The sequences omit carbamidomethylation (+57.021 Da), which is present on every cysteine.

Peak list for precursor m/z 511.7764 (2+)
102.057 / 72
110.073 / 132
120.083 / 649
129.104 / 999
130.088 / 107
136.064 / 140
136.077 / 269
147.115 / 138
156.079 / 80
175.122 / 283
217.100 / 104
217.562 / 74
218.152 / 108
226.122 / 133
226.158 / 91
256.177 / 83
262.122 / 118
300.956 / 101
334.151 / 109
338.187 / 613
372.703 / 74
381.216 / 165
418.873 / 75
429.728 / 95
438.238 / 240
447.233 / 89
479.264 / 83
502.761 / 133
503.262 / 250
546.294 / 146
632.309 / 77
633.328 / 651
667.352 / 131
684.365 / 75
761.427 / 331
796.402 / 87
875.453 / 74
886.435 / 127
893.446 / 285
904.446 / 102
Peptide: FNKSEIER
ID confidence: firm, 99%
Elemental formula: C44H71N13O15
Precursor mass error: +18.6 ppm
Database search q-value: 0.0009
Protein's organism: Brochothrix thermosphacta
Measured neutral mass: 1021.538 Da
Residues whose order the peaks leave open: E5-E7
Fragment ions:
175.12 → y1
546.29 → y4
633.33 → y5
761.43 → y6
381.22 → y6++
438.24 → y7++
262.12 → b2
372.70 → y6-NH3++
429.73 → y7-NH3++
503.26 → parent-NH3++
102.06 → imm. E
120.08 → imm. F

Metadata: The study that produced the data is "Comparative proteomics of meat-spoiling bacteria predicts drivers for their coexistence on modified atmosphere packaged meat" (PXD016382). Recorded for this sample: material: bacterial cells; medium: meat simulation medium; time: exponential growth phase. Cleavage enzyme: trypsin. Run on Q Exactive HF-X, fragmented with HCD.